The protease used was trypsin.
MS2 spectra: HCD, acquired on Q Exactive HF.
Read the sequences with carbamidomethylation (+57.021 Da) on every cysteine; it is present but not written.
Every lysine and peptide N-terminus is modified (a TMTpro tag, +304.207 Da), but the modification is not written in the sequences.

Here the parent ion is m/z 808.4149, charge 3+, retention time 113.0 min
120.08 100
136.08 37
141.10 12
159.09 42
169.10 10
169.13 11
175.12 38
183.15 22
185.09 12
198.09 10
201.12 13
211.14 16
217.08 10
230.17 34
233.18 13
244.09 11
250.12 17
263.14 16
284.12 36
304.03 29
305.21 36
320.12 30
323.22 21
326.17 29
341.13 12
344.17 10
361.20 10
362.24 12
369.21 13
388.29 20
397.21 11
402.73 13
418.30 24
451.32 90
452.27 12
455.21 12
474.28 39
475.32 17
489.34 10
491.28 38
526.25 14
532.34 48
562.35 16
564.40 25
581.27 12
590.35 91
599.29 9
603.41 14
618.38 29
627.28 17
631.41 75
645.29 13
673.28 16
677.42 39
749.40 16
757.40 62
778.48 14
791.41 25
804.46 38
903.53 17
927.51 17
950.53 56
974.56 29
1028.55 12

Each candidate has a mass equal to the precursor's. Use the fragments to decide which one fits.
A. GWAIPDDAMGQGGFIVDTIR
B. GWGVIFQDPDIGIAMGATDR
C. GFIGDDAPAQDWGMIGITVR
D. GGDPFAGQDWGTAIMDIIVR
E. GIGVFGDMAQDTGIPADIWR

E, GIGVFGDMAQDTGIPADIWR.

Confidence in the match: 0.99
Explained peaks: y(1) at 175.12; y(2) at 361.20; y(3) at 474.28; y(6) at 757.40; y(8) at 927.51; y(9) at 1028.55; b(1) at 362.24; b(2) at 475.32; b(3) at 532.34; b(4) at 631.41; b(5) at 778.48; b(7) at 950.53; y(2)-NH3 at 344.17; a(4) at 603.41; internal PAD at 284.12; internal FGD at 320.12; internal TGIP at 369.21; internal IPAD at 397.21; imm. F at 120.08; imm. W at 159.09; tag ion at 305.21